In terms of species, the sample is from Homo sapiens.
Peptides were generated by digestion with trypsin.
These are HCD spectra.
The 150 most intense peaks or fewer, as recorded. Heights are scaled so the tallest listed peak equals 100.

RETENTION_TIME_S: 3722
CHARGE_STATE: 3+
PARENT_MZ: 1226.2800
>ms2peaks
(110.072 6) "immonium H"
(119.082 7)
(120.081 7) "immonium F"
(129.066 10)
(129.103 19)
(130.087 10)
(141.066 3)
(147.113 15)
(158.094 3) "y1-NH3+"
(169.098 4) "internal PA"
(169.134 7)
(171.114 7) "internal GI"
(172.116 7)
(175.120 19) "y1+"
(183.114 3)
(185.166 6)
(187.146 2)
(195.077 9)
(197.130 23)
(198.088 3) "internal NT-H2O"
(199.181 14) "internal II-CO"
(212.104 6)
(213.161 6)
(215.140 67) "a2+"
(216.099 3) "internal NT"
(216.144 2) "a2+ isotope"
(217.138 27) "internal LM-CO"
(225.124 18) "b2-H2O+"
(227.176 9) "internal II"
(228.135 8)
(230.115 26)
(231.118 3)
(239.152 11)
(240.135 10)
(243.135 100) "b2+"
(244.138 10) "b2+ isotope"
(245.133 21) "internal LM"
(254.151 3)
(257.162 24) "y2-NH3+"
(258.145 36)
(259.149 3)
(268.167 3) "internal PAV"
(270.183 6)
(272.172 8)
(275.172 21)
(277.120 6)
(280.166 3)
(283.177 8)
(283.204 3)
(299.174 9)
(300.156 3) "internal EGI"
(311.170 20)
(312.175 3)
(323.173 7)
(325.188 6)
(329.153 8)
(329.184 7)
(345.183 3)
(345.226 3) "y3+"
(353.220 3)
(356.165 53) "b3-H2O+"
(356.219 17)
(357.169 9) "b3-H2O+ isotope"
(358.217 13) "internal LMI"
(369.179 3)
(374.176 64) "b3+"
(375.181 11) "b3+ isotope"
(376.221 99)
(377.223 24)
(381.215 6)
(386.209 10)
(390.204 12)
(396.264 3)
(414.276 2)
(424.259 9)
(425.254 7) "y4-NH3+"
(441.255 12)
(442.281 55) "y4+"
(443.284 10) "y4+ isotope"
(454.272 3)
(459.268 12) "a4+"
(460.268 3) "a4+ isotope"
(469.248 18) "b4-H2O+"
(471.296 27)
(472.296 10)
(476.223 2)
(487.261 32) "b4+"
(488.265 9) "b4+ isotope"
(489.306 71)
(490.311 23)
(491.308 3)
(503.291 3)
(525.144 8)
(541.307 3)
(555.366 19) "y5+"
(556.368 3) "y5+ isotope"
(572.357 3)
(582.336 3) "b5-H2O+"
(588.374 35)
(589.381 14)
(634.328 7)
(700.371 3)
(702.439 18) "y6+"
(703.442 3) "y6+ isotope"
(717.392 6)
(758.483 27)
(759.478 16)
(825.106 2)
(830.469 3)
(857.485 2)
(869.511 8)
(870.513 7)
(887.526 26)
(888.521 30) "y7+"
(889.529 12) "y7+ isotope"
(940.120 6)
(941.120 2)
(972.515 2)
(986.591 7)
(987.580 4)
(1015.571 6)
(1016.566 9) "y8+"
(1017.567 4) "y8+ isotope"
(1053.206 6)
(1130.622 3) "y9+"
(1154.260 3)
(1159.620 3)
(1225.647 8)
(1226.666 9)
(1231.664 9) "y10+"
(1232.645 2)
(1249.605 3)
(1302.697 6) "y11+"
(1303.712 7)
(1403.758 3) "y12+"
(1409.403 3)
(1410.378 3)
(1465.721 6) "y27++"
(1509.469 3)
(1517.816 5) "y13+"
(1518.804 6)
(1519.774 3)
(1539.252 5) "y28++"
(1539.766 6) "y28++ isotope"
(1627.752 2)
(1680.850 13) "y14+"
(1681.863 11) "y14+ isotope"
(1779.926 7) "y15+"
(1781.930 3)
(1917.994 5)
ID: ELMIIFGGGN[+0.9840]EGIADELHVYNTATNQWFLPAVR, probability 0.90
PTMs: deamidation on N10
Monoisotopic mass: 3675.8032 Da
Error: +4.1 ppm
Intensity explained: 46%
Cleavages seen: 19 of 32
Protein match: Host cell factor 2 (HCFC2, Q9Y5Z7)
Residues: 33-65
Taxon: Homo sapiens